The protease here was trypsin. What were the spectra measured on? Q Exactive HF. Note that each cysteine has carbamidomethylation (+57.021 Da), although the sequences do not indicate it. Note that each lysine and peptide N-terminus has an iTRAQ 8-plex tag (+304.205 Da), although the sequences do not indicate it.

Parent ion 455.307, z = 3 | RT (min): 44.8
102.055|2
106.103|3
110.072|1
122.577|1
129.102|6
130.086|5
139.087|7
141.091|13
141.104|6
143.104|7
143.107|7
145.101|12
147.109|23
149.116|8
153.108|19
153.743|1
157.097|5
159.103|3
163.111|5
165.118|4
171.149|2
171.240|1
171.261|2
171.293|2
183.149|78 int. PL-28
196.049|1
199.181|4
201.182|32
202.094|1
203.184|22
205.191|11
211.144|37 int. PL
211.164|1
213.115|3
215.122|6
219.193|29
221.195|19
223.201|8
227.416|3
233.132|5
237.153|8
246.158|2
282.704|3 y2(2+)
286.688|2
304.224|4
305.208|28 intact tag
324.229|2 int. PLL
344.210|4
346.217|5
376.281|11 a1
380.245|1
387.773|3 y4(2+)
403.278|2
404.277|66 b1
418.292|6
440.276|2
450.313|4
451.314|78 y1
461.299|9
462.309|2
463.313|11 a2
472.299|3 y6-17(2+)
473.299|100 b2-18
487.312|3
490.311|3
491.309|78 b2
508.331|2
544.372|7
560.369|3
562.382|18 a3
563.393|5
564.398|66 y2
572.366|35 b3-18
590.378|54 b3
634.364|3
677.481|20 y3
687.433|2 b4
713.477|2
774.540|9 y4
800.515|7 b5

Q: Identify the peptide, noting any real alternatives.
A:
* VSVPLLK	99%